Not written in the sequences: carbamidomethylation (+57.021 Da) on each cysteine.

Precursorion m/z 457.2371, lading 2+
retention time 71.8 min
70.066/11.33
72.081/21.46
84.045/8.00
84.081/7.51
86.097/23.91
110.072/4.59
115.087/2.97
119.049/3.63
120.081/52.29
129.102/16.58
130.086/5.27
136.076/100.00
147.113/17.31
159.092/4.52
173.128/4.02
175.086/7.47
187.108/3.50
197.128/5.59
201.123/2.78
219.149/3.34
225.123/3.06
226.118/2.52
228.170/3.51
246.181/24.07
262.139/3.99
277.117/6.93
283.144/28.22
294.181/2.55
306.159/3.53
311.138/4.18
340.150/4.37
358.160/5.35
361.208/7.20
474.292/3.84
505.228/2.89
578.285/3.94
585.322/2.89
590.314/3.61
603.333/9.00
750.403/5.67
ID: YFEIDVK - 99%
Mass error: +0.4 ppm
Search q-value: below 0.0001
Observed mass: 912.460 Da
Order taken from the database: none
Matched peaks: Imm-V at 72.081, Imm-E-H2O at 84.045, Imm-K-NH3 at 84.081, Imm-L/I at 86.097, Imm-F at 120.081, y1-H2O at 129.102, y1-NH3 at 130.086, Imm-Y at 136.076, y1 at 147.113, y2-H2O at 228.170, y2 at 246.181, internal-FE at 277.117, a2 at 283.144, b2 at 311.138, internal-EID-H2O at 340.150, internal-EID at 358.160, y3 at 361.208, y4 at 474.292, internal-FEID at 505.228, y5-H2O at 585.322, y5 at 603.333, y6 at 750.403

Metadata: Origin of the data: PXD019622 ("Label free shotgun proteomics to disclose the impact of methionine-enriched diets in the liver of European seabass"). The sample material stems from Dicentrarchus labrax. Experimental condition: material: liver; time: 85 days of feeding. Enzyme: trypsin. The measurements were made on Q Exactive.